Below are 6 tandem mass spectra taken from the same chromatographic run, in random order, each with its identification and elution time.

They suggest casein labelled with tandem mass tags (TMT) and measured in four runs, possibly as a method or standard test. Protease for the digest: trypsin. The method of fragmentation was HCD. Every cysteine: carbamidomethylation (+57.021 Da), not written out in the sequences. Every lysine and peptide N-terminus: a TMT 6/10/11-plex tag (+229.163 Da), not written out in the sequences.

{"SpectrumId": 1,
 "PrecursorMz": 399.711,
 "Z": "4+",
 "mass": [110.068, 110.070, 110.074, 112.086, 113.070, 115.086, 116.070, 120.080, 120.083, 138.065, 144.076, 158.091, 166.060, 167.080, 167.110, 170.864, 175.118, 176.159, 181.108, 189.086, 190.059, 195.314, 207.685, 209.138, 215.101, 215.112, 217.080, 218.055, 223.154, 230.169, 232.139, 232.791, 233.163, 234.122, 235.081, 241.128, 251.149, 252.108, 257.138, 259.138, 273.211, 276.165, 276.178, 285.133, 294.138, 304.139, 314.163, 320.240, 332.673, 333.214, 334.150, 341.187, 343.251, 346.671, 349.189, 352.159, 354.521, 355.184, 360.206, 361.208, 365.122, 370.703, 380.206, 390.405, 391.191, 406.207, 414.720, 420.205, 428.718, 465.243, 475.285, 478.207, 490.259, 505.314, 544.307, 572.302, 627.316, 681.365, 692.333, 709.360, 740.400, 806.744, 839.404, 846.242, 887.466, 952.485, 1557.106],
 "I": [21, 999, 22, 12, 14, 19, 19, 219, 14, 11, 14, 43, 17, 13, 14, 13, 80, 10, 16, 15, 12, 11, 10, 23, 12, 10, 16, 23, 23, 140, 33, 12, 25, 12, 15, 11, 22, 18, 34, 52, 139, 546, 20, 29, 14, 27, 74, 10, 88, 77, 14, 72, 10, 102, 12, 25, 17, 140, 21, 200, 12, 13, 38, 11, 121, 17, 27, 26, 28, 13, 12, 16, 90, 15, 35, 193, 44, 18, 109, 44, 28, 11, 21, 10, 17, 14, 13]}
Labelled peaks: y1 175.118, y2 276.165, y3 391.191, y4 490.259, y5 627.316, y5^2 314.163, y6 740.400, y6^2 370.703, y7 887.466, b1 361.208, b3 572.302, b4 709.360, b4^2 355.184, b5^2 428.718, y1-NH3 158.091, y2-NH3 259.138, b4-NH3 692.333, b4-NH3^2 346.671, b5-NH3 839.404, b5-NH3^2 420.205, b6-NH3 952.485, a1 333.214, a3 544.307, a4 681.365, int. DT-CO 189.086, int. VD 215.101, int. DT 217.080, int. LH-CO 223.154, int. LH 251.149, int. NH 252.108, int. HF-CO 257.138, int. HF 285.133, int. HVD 352.159, int. LHVD 465.243, immonium H 110.070, immonium R-NH3 112.086, immonium F 120.080, intact tag 230.169
Putative peptide: MPNHFLHVDTR
Conf.: very high, 99%
RT: 13.1 min

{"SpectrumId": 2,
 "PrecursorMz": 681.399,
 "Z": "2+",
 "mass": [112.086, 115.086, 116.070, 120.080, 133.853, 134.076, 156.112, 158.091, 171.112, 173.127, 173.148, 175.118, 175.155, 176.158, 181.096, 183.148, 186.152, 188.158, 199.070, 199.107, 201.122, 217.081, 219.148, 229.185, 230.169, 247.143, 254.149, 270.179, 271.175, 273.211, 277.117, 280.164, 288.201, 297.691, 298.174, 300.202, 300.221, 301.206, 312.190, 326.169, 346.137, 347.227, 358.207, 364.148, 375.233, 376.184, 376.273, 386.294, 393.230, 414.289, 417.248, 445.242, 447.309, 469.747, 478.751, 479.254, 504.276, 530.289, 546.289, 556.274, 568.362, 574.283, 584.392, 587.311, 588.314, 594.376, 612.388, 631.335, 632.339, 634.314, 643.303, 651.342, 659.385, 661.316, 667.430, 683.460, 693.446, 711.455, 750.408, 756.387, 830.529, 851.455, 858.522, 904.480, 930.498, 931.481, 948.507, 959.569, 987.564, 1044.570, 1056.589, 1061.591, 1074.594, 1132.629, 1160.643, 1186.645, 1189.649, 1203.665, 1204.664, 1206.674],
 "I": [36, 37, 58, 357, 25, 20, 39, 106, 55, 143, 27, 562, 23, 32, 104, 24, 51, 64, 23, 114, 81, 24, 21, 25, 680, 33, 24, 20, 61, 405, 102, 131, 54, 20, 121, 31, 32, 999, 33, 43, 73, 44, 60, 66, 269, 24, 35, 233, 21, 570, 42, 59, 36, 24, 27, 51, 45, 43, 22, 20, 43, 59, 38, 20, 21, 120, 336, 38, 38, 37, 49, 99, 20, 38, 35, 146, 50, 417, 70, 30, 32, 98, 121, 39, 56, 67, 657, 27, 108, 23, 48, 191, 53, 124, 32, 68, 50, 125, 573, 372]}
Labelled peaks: y1 175.118, y2 288.201, y3 375.233, y4 504.276, y5 651.342, y6 750.408, y7 851.455, y8 948.507, y9 1061.591, b1 301.206, b2 414.289, b4 612.388, b5 711.455, b6 858.522, b7 987.564, b8 1074.594, y1-NH3 158.091, y2-NH3 271.175, y3-NH3 358.207, y5-NH3 634.314, y8-H2O 930.498, y8-NH3 931.481, y9-NH3 1044.570, b4-H2O 594.376, b5-H2O 693.446, b8-H2O 1056.589, a1 273.211, a2 386.294, a4 584.392, a5 683.460, a6 830.529, a7 959.569, int. PT-CO 171.112, int. TV-CO 173.127, int. PT-H2O 181.096, int. ES-H2O 199.070, int. PT 199.107, int. TV 201.122, int. ES 217.081, int. VF-CO 219.148, int. VF 247.143, int. FE 277.117, int. PTV-H2O 280.164, int. PTV 298.174, int. LPT 312.190, int. FES-H2O 346.137, int. FES 364.148, int. VFE 376.184, int. PTVF 445.242, int. PTVFE 574.283, int. PTVFES 661.316, immonium R-NH3 112.086, immonium F 120.080, intact tag 230.169
Putative peptide: ALPTVFESIR
Conf.: very high, 99%
RT: 22.7 min

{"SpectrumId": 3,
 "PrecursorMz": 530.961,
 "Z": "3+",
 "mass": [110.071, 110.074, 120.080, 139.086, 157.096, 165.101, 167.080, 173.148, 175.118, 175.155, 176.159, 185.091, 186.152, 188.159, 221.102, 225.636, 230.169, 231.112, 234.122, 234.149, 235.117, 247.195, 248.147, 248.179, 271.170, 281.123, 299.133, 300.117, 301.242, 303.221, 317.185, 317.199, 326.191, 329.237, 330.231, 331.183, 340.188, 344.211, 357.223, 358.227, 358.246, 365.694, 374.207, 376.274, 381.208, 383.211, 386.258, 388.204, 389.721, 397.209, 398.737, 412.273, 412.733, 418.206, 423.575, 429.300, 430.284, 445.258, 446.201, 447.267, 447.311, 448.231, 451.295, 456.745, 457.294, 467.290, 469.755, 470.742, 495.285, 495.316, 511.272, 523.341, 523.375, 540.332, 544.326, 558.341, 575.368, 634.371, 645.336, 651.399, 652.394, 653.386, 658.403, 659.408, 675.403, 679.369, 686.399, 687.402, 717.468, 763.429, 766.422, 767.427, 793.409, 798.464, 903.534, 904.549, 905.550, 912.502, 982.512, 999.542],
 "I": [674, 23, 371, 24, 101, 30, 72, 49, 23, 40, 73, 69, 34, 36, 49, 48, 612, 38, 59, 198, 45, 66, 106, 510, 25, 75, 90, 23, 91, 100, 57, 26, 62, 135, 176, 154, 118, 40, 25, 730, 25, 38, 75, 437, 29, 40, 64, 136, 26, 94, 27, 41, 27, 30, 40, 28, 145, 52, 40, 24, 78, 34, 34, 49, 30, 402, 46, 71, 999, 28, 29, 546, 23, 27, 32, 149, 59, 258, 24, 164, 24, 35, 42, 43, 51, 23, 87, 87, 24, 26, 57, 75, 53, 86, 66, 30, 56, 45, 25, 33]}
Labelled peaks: y1 376.274, y2 523.341, y3 651.399, y4 798.464, y5 912.502, y6 999.542, b1 358.227, b2 495.285, b2^2 248.147, b4 679.369, b4^2 340.188, b5 793.409, b5^2 397.209, b6^2 470.742, y3-NH3 634.371, y6-NH3 982.512, b4-H2O^2 331.183, b5-H2O^2 388.204, a1 330.231, a2 467.290, int. PS-CO 157.096, int. PS-H2O 167.080, int. PS 185.091, int. HP 235.117, int. PSN-H2O 281.123, int. PSN 299.133, int. PSNF 446.201, immonium H 110.071, immonium F 120.080, intact tag 230.169
Putative peptide: QHPSNFQFK
Conf.: very high, 99%
RT: 11.9 min

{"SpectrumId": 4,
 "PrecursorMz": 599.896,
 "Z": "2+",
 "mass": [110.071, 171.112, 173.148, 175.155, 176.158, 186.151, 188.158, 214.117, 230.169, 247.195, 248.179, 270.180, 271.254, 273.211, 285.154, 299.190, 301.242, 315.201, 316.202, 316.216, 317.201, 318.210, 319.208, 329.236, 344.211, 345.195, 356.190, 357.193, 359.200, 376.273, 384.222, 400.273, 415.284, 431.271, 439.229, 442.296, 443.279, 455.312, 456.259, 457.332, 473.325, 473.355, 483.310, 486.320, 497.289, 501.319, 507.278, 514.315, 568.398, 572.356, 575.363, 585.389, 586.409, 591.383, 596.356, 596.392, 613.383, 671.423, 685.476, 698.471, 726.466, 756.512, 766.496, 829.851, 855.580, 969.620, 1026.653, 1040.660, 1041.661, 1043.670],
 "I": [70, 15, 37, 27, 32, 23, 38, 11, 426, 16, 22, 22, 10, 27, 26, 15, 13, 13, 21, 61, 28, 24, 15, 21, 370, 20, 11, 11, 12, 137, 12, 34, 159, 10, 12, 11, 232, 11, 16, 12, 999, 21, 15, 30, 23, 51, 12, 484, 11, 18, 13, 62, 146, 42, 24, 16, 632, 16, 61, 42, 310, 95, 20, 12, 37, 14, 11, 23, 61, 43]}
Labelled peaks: y1 376.273, y2 473.325, y3 586.409, y4 685.476, y5 756.512, y6 855.580, b1 344.211, b2 443.279, b3 514.315, b4 613.383, b5 726.466, y2-H2O 455.312, y3-H2O 568.398, b3-NH3 497.289, b4-NH3 596.356, a1 316.216, a2 415.284, a3 486.320, a4 585.389, a5 698.471, precursor-NH3^2 591.383, int. VA 171.112, int. VAV 270.180, intact tag 230.169
Putative peptide: NVAVIPK
Conf.: very high, 99%
RT: 15.4 min

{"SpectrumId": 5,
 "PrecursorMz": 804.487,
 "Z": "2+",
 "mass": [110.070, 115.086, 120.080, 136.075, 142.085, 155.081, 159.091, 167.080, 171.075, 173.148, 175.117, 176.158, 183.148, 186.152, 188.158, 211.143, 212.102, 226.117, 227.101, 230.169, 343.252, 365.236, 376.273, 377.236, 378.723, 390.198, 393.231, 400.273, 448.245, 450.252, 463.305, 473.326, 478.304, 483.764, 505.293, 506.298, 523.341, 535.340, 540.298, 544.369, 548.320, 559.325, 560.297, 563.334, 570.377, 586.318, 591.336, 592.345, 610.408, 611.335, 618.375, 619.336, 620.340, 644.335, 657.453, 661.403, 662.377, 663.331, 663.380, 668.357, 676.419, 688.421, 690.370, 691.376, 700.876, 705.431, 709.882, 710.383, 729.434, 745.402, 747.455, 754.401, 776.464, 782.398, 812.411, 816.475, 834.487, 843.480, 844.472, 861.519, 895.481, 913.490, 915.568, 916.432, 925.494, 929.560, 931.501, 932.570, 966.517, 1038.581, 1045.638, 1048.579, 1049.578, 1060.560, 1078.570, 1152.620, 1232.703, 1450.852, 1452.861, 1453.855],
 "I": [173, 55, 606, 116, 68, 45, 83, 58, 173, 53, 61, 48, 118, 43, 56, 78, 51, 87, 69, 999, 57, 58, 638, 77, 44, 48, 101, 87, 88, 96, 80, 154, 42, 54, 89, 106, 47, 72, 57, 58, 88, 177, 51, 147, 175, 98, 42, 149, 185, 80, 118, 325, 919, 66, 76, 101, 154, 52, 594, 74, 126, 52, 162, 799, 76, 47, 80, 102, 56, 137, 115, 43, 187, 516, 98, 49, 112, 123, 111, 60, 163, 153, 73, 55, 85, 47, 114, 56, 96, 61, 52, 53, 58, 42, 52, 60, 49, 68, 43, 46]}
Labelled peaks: y1 376.273, y3 548.320, y4 661.403, y6 861.519, y8 1045.638, b1 393.231, b2 450.252, b3 563.334, b4 676.419, b5 747.455, b6 834.487, b10 1232.703, b6-H2O 816.475, b7-H2O 929.560, a1 365.236, a3 535.340, immonium Y 136.075, intact tag 230.169
Putative peptide: YGLLASILGDK
Conf.: very high, 99%
RT: 30.8 min

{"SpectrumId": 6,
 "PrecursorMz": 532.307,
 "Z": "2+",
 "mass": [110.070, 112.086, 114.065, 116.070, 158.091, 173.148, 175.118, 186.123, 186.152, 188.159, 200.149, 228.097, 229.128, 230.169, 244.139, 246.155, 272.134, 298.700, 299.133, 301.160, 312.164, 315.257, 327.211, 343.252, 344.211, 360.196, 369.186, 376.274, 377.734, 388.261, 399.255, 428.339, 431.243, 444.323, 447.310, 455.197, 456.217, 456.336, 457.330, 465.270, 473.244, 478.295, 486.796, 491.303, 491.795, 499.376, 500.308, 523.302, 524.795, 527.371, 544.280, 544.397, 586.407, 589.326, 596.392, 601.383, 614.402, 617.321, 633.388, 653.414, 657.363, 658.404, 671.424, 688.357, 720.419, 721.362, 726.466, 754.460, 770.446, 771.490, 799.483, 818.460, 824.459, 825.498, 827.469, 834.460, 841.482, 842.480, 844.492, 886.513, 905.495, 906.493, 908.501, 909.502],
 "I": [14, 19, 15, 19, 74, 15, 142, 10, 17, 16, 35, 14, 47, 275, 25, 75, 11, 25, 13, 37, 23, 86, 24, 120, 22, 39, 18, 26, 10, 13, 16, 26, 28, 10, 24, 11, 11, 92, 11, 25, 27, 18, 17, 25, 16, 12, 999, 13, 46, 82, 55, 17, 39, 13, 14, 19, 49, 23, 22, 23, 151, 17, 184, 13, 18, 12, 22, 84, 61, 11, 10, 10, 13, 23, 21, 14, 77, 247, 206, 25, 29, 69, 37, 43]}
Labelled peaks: y1 175.118, y2 246.155, y7 721.362, b1 343.252, b2 456.336, b5 671.424, b6 818.460, y1-NH3 158.091, y2-NH3 229.128, y6-CH4SO 544.280, y7-CH4SO 657.363, b5-H2O 653.414, b6-CH4SO 754.460, b7-CH4SO 825.498, a1 315.257, a2 428.339, precursor-CH4SO^2 500.308, precursor-H2O^2 523.302, immonium R-NH3 112.086, intact tag 230.169
Putative peptide: LLGASM[Oxidation]AR
Conf.: high, 95%
RT: 11.1 min